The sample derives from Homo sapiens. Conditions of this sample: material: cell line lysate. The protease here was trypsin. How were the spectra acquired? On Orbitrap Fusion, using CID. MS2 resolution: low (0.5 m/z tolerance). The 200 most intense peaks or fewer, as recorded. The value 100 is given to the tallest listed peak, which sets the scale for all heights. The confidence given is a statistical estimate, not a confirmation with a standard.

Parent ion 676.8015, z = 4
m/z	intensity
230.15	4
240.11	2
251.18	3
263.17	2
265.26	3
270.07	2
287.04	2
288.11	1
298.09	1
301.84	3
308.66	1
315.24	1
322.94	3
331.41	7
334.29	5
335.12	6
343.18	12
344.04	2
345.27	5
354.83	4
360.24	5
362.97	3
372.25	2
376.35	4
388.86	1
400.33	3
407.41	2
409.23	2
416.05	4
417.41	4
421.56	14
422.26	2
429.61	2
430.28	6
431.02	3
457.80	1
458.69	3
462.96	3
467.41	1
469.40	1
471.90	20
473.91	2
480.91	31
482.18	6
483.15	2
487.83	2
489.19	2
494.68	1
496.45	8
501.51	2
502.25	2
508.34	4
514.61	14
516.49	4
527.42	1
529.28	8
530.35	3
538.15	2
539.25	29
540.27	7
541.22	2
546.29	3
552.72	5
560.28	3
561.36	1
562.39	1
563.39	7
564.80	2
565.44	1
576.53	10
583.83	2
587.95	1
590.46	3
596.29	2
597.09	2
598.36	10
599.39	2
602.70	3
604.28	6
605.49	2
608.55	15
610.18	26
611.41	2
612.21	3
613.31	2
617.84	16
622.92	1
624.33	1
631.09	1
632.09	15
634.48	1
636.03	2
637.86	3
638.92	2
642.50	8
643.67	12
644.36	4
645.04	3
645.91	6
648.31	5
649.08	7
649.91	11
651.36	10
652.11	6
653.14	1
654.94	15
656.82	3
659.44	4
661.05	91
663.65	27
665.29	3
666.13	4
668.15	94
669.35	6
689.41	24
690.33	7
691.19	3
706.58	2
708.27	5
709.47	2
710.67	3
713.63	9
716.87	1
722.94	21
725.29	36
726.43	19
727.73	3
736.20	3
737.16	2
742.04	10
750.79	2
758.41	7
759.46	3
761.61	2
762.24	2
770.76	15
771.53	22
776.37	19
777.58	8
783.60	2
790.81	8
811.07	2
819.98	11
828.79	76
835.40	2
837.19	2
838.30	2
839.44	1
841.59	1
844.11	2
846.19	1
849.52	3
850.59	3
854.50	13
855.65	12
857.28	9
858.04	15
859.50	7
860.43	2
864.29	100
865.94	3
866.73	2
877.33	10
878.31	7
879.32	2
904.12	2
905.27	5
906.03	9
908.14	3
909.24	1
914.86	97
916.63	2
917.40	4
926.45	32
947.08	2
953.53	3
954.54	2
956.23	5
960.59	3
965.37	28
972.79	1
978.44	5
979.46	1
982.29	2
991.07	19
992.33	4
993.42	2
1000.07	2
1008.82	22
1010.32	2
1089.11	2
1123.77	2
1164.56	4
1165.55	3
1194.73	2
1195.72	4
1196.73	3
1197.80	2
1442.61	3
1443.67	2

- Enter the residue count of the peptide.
  Length: 19 residues.

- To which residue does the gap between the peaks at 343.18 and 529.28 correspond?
  A difference of 186.10 is observed; it matches tryptophan (W), residue mass 186.08.

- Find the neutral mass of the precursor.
  M = (m/z − 1.00728) × 4 = 2703.177 Da.

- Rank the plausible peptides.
  (+229.16)-LWC(+57.02)STTADYDRDHEWGFC(+57.02)R (prob. 99%)

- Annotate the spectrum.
  335.12	y2
343.18	b1
421.56	y9 3+
482.18	y3
483.15	y3 M+1
529.28	b2
530.35	b2 M+1
539.25	y4
540.27	y4 M+1
576.53	y13 3+
610.18	y14 3+
617.84	b13 3+
632.09	y9 2+
643.67	y15 3+
661.05	b14 3+
689.41	y10 2+ or b3
708.27	y5-NH3
722.94	b15 3+
725.29	y5
726.43	y5 M+1
742.04	b16 3+
758.41	b4-H2O
759.46	b4-H2O M+1
770.76	y11 2+
776.37	b4
790.81	b11-H2O 2+ or b17 3+
828.79	y12 2+
857.28	b12 2+
864.29	y13 2+
877.33	b5
878.31	b5 M+1
914.86	y14 2+
965.37	y15 2+
978.44	b6
979.46	b6 M+1
1008.82	y16 2+
1164.56	b8
1165.55	b8 M+1
1442.61	b10
1443.67	b10 M+1

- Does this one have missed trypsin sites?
  1, C-terminal to R11.

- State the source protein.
  Cation-independent mannose-6-phosphate receptor (IGF2R, P11717), residues 1925 to 1943.